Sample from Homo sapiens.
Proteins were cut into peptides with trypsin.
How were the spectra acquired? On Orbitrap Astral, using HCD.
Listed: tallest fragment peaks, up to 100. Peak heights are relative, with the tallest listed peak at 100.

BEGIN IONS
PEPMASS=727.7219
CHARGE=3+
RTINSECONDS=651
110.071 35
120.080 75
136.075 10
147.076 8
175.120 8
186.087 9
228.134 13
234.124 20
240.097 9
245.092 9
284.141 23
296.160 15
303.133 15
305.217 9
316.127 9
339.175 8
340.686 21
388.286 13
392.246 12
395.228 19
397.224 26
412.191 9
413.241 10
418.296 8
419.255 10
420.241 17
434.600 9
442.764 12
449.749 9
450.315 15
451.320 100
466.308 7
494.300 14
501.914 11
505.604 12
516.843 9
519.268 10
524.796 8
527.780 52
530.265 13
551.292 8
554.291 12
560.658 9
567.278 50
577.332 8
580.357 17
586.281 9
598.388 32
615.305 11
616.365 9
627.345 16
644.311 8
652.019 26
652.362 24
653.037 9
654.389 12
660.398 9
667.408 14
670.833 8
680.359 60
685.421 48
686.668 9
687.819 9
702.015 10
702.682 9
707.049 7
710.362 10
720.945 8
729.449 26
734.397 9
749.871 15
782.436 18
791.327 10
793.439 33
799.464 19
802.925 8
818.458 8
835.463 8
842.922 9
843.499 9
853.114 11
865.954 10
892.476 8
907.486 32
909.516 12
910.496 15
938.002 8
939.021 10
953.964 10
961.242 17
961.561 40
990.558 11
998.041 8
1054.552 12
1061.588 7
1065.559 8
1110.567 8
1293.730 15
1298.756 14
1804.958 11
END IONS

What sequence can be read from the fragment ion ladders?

The precursor ion (m/z 727.7219, charge 3+) has a neutral mass of 2180.144 Da.

Series: y; read from: C-terminus; start: water plus a proton (19.018):
y1 451.320: +432.302 = K(+304.21)
y2 598.388: +147.068 = F
y3 685.421: +87.033 = S
y4 799.464: +114.043 = N
Subtract the last y ion from the whole peptide (MH+): 1381.69 = an unread stretch

Here is the b series, read from the N-terminus and starting from a proton (1.007):
b1 420.241: +419.234 = D with the terminal +304.21
b2 567.278: +147.037 = M(+15.99)
b3 680.359: +113.081 = L/I
b4 793.439: +113.080 = L/I
b5 907.486: +114.047 = N
b6 1054.552: +147.066 = F

Between the cleavages of b 1054.552 and y 799.464, by the precursor mass: 328.14 = an unread stretch

Result: (tmtpro)-DM(ox)LLNF{328.14}NSFK(tmtpro), incomplete where a mass is shown. I and L are not distinguished.

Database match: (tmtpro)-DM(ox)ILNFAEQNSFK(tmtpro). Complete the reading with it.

Gap 328.14 -> AEQ (328.138)
Calculated mass 2180.143 Da; observed 2180.144 Da.

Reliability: 99%
Marked peaks:
120.080,immonium F
392.246,a1
420.241,b1
451.320,y1
567.278,b2
598.388,y2
616.365,b3-CH4SO
652.362,a3
667.408,y3-H2O
680.359,b3
685.421,y3
729.449,b4-CH4SO
782.436,y4-NH3
793.439,b4
799.464,y4
907.486,b5
909.516,y5-H2O
910.496,y5-NH3
990.558,b6-CH4SO
1054.552,b6
1061.588,b7-CH4SO
1110.567,y7-NH3